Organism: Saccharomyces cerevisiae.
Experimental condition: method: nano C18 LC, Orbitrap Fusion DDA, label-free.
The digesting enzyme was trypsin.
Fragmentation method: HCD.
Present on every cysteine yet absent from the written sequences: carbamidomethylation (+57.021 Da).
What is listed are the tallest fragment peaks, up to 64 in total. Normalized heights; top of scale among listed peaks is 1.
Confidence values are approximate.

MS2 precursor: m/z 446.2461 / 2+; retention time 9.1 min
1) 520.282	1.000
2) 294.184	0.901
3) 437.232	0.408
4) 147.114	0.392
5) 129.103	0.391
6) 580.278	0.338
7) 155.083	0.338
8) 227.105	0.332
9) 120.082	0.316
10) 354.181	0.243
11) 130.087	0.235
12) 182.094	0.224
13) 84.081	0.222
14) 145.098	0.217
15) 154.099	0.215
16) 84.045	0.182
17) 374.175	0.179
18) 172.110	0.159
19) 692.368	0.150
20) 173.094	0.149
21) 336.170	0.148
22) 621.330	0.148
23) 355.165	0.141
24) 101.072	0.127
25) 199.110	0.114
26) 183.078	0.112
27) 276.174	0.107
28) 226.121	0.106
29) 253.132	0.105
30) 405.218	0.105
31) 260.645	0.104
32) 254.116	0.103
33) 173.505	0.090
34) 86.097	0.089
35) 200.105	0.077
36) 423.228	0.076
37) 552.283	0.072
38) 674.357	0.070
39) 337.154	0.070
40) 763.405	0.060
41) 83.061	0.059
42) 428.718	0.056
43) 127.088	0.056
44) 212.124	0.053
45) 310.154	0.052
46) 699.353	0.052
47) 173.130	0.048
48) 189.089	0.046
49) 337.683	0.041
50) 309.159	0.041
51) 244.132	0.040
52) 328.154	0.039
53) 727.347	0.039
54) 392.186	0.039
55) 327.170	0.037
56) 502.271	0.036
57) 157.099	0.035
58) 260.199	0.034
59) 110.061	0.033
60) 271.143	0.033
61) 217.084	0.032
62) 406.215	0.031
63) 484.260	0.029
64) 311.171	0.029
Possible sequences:
  SENITISK - 85%
  something else - 15%
Modified residues: none | Mass error: +7.5 ppm | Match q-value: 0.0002 | Protein match: Peptidyl-prolyl cis-trans isomerase ESS1 (ESS1, P22696) | Protein positions: 80-87 | Neutral mass: 890.478 Da | Stretches of unproven order: S1-E2, N3-S7
Interpreted peaks:
1) 520.282	1.000 unknown
2) 294.184	0.901 unknown
3) 437.232	0.408 precursor-H2O 2+
4) 147.114	0.392 y1
5) 129.103	0.391 y1-H2O
6) 580.278	0.338 unknown
7) 155.083	0.338 unknown
8) 227.105	0.332 unknown
9) 120.082	0.316 unknown
10) 354.181	0.243 unknown
11) 130.087	0.235 y1-NH3
12) 182.094	0.224 unknown
13) 84.081	0.222 imm K-NH3
14) 145.098	0.217 unknown
15) 154.099	0.215 unknown
16) 84.045	0.182 imm E-H2O
17) 374.175	0.179 unknown
18) 172.110	0.159 unknown
19) 692.368	0.150 unknown
20) 173.094	0.149 unknown
21) 336.170	0.148 unknown
22) 621.330	0.148 unknown
23) 355.165	0.141 unknown
24) 101.072	0.127 unknown
25) 199.110	0.114 unknown
26) 183.078	0.112 unknown
27) 276.174	0.107 unknown
28) 226.121	0.106 unknown
29) 253.132	0.105 unknown
30) 405.218	0.105 unknown
31) 260.645	0.104 unknown
32) 254.116	0.103 unknown
33) 173.505	0.090 unknown
34) 86.097	0.089 imm L/I
35) 200.105	0.077 unknown
36) 423.228	0.076 unknown
37) 552.283	0.072 unknown
38) 674.357	0.070 unknown
39) 337.154	0.070 unknown
40) 763.405	0.060 unknown
41) 83.061	0.059 unknown
42) 428.718	0.056 unknown
43) 127.088	0.056 unknown
44) 212.124	0.053 unknown
45) 310.154	0.052 unknown
46) 699.353	0.052 unknown
47) 173.130	0.048 unknown
48) 189.089	0.046 a2
49) 337.683	0.041 unknown
50) 309.159	0.041 unknown
51) 244.132	0.040 unknown
52) 328.154	0.039 unknown
53) 727.347	0.039 unknown
54) 392.186	0.039 unknown
55) 327.170	0.037 unknown
56) 502.271	0.036 unknown
57) 157.099	0.035 unknown
58) 260.199	0.034 unknown
59) 110.061	0.033 unknown
60) 271.143	0.033 unknown
61) 217.084	0.032 b2
62) 406.215	0.031 unknown
63) 484.260	0.029 unknown
64) 311.171	0.029 unknown